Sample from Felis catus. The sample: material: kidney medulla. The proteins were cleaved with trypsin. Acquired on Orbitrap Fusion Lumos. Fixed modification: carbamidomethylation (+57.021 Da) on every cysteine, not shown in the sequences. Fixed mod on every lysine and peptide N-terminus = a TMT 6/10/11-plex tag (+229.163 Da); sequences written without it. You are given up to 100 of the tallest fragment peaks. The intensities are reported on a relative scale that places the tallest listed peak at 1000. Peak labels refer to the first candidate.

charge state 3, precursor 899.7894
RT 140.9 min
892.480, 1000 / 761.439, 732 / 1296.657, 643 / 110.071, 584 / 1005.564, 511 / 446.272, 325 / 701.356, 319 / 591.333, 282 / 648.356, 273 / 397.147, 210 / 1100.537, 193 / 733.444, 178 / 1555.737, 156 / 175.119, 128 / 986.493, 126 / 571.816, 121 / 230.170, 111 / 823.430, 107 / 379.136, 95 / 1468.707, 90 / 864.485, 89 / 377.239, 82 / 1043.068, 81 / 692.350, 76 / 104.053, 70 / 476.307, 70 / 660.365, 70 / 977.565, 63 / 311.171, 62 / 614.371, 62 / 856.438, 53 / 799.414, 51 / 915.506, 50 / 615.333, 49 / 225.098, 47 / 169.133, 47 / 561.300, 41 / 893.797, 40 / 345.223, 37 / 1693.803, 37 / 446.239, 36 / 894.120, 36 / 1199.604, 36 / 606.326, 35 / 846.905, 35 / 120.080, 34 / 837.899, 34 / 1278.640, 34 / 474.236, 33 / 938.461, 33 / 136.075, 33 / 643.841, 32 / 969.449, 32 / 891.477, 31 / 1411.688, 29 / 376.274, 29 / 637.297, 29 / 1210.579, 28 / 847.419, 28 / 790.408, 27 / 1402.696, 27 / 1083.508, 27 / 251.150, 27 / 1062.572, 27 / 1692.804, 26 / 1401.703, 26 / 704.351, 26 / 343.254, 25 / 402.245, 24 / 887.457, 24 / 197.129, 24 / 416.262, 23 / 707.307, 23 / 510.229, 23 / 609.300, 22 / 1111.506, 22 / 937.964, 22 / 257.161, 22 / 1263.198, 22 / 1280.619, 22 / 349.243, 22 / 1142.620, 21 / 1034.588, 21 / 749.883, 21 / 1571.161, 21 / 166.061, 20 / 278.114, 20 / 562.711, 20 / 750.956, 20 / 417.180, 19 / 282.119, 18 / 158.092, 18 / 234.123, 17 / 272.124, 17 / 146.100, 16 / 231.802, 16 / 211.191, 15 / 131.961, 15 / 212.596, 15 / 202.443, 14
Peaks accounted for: y1 +R (175.119) | y3 +AV (345.223) | y4 +T (446.272) | y5 +D (561.300) | y6 +V (660.365) | y7 +Y (823.430) | y8 +Y (986.493) | y9 +N (1100.537) | y10 +V (1199.604) | y11 +P (1296.657) | y12 +D (1411.688) | y13 +G (1468.707) | y14 +S (1555.737) | y15 +H (1692.804) | y15++ (846.905) | b1 +F (377.239) | b2 +V (476.307) | b3 +D (591.333) | b4 +G (648.356) | b5 +L (761.439) | b6 +M (892.480) | b7 +I (1005.564) | b8 +H (1142.620) | b8++ (571.816) | b9++ +S (615.333) | b10++ +G (643.841) | b11 +D (1401.703) | b11++ (701.356) | b12++ +P (749.883) | b13++ +V (799.414) | b14++ +N (856.438) | b15++ +Y (937.964) | y1-NH3 (158.092) | y2-NH3 (257.161) | y9-NH3 (1083.508) | y11-H2O (1278.640) | y15-H2O++ (837.899) | b9-H2O++ (606.326) | b11-H2O++ (692.350) | b13-H2O++ (790.408) | a1 (349.243) | a5 (733.444) | a6 (864.485) | a7 (977.565) | precursor-NH3+++ (894.120) | int. PV-CO (169.133) | int. PV (197.129) | int. HS (225.098) | int. IH (251.150) | int. VDG (272.124) | int. NY (278.114) | int. HSG (282.119) | int. PVN (311.171) | int. HSGD (397.147) | int. DGLM (417.180) | int. PVNY (474.236) | int. PVNYY (637.297) | immonium M (104.053) | immonium H (110.071) | immonium F (120.080) | immonium Y (136.075) | intact tag (230.170) | b15++ isotope (938.461) | b11 isotope (1402.696) | y15 isotope (1693.803)
Top candidate: FVDGLMIHSGDPVNYYVDTAVR, probability 99%
PTMs: only the fixed ones
Chemical formula: C119[13C]4H186N29[15N]O36S
Calculated mass: 2696.3471 Da
Share of listed intensity explained: 89%
Protein: Small ribosomal subunit protein uS3 (RPS3, A0ABI7ZXA7)
Location: 153-174
Species: Felis catus
Precursor neutral mass: 2696.346 Da
Residues whose order the peaks leave open: A20-V21